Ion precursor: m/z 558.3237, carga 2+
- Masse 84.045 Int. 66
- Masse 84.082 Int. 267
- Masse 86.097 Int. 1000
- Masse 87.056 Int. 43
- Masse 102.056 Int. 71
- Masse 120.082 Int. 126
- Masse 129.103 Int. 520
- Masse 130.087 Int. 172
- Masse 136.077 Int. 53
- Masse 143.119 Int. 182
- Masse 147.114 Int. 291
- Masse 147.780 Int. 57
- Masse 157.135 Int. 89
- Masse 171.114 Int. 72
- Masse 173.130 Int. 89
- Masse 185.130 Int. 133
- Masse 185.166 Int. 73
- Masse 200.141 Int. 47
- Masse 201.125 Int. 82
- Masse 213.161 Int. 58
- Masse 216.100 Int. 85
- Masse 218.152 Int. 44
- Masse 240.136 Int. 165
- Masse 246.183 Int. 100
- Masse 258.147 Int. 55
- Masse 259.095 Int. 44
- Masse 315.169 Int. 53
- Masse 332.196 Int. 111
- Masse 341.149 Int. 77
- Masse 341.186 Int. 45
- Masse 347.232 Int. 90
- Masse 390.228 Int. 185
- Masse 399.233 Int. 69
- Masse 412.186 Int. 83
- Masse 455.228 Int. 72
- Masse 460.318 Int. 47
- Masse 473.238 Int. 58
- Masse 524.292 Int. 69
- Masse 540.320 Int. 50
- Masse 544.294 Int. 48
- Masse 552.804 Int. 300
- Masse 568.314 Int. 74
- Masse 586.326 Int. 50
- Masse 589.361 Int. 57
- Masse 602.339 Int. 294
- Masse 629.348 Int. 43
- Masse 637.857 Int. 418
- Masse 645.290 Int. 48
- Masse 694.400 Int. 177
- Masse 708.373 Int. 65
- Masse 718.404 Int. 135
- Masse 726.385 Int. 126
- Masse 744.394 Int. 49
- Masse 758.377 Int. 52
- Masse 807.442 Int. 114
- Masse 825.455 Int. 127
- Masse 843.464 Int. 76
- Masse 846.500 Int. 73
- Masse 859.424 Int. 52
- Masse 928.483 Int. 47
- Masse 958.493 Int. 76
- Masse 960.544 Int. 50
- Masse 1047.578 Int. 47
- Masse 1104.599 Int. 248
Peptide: (ac)-INKTLNN(deam)KK
Certainty: 85%
Other candidates: (ac)-INKTLN(deam)NKK, 10%
Modified residues: acetylation on the N-terminus and deamidation on N7
Elemental formula: C48H86N14O16
Error: -1.6 ppm
Cleavages seen: 5 of 8
Observed mass: 1114.633 Da
Identified fragments for the leading candidate:
- Masse 84.045 Int. 66 [unassigned]
- Masse 84.082 Int. 267 [Imm-K-NH3]
- Masse 86.097 Int. 1000 [Imm-L/I]
- Masse 87.056 Int. 43 [Imm-N]
- Masse 102.056 Int. 71 [unassigned]
- Masse 120.082 Int. 126 [unassigned]
- Masse 129.103 Int. 520 [y1-H2O]
- Masse 130.087 Int. 172 [y1-NH3]
- Masse 136.077 Int. 53 [unassigned]
- Masse 143.119 Int. 182 [unassigned]
- Masse 147.114 Int. 291 [y1]
- Masse 147.780 Int. 57 [unassigned]
- Masse 157.135 Int. 89 [unassigned]
- Masse 171.114 Int. 72 [unassigned]
- Masse 173.130 Int. 89 [unassigned]
- Masse 185.130 Int. 133 [unassigned]
- Masse 185.166 Int. 73 [unassigned]
- Masse 200.141 Int. 47 [unassigned]
- Masse 201.125 Int. 82 [unassigned]
- Masse 213.161 Int. 58 [unassigned]
- Masse 216.100 Int. 85 [unassigned]
- Masse 218.152 Int. 44 [unassigned]
- Masse 240.136 Int. 165 [unassigned]
- Masse 246.183 Int. 100 [unassigned]
- Masse 258.147 Int. 55 [unassigned]
- Masse 259.095 Int. 44 [unassigned]
- Masse 315.169 Int. 53 [unassigned]
- Masse 332.196 Int. 111 [unassigned]
- Masse 341.149 Int. 77 [unassigned]
- Masse 341.186 Int. 45 [unassigned]
- Masse 347.232 Int. 90 [unassigned]
- Masse 390.228 Int. 185 [y3]
- Masse 399.233 Int. 69 [unassigned]
- Masse 412.186 Int. 83 [unassigned]
- Masse 455.228 Int. 72 [unassigned]
- Masse 460.318 Int. 47 [unassigned]
- Masse 473.238 Int. 58 [unassigned]
- Masse 524.292 Int. 69 [unassigned]
- Masse 540.320 Int. 50 [unassigned]
- Masse 544.294 Int. 48 [unassigned]
- Masse 552.804 Int. 300 [unassigned]
- Masse 568.314 Int. 74 [unassigned]
- Masse 586.326 Int. 50 [unassigned]
- Masse 589.361 Int. 57 [unassigned]
- Masse 602.339 Int. 294 [unassigned]
- Masse 629.348 Int. 43 [unassigned]
- Masse 637.857 Int. 418 [unassigned]
- Masse 645.290 Int. 48 [unassigned]
- Masse 694.400 Int. 177 [unassigned]
- Masse 708.373 Int. 65 [unassigned]
- Masse 718.404 Int. 135 [y6]
- Masse 726.385 Int. 126 [unassigned]
- Masse 744.394 Int. 49 [unassigned]
- Masse 758.377 Int. 52 [unassigned]
- Masse 807.442 Int. 114 [unassigned]
- Masse 825.455 Int. 127 [unassigned]
- Masse 843.464 Int. 76 [unassigned]
- Masse 846.500 Int. 73 [y7]
- Masse 859.424 Int. 52 [unassigned]
- Masse 928.483 Int. 47 [unassigned]
- Masse 958.493 Int. 76 [unassigned]
- Masse 960.544 Int. 50 [y8]
- Masse 1047.578 Int. 47 [unassigned]
- Masse 1104.599 Int. 248 [unassigned]

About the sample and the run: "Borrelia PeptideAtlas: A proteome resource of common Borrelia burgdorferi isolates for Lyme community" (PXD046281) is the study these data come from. Sample source (organism): Borreliella burgdorferi. Recorded for this sample: run type: fraction series; strain: B31-5A4; extract: total proteome, high pH reversed-phase fractionation; fraction: fraction 3.